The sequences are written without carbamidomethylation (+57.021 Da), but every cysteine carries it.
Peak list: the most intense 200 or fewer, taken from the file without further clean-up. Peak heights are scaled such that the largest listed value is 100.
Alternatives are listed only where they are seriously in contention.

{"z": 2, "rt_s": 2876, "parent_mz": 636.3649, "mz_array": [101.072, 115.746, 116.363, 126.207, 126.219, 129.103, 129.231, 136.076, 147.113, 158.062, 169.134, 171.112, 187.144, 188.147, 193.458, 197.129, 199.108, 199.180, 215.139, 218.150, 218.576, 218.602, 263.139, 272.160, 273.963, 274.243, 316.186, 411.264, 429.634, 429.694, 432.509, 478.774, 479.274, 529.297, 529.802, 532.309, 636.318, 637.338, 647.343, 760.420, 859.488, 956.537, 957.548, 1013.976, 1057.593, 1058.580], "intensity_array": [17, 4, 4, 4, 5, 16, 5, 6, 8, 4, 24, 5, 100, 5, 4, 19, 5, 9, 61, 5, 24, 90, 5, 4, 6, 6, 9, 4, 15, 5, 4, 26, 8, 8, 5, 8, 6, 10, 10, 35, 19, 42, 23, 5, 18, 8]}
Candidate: TITPVLDSQVAK (99%)
Modified residues: none
Calculated monoisotopic mass: 1270.7133 Da
Precursor mass error: +1.6 ppm
Intensity explained: 62%
Bond coverage: 7 of 11
Precursor neutral mass: 1270.715 Da
Peak annotations:
ion	m/z
Q immonium	101.072
y1-H2O	129.103
y1	147.113
internal VA	171.112
a2	187.144
a2 iso1	188.147
b2-H2O	197.129
internal TP	199.108
b2	215.139
y2	218.150
b3	316.186
y9(2+)	478.774
y9(2+) iso1	479.274
y10(2+)	529.297
y10(2+) iso1	529.802
y5	532.309
y7	760.420
y8	859.488
y9	956.537
y9 iso1	957.548
y10	1057.593

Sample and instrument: In terms of species, the sample is from Drosophila melanogaster. Sample details: material: flight muscle. Proteolysis was carried out with trypsin. Data were collected with HCD fragmentation on Q Exactive HF.